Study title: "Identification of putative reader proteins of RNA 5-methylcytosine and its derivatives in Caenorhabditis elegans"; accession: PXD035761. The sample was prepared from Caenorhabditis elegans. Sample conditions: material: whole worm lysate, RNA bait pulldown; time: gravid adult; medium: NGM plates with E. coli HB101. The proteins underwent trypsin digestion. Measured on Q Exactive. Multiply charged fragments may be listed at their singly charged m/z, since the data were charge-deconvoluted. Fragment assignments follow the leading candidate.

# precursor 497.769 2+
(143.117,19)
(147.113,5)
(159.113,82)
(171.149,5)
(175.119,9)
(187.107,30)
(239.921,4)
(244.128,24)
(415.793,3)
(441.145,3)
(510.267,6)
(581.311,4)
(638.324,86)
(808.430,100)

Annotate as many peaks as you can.
175.119 y1 +R, 510.267 y4 +YTA, 638.324 y6 +GA, 808.430 y8 +GI, 187.107 b2 +SV, 244.128 b3 +G, 159.113 a2

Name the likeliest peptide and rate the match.
#1 SVGIGAYTAR: 0.99

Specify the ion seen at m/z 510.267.
At m/z 510.267 the ion is y4, which denotes the last 4 residues (YTAR), charge 1+.

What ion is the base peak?
What appears at m/z 808.430 is y8, namely the last 8 residues (GIGAYTAR), charge 1+.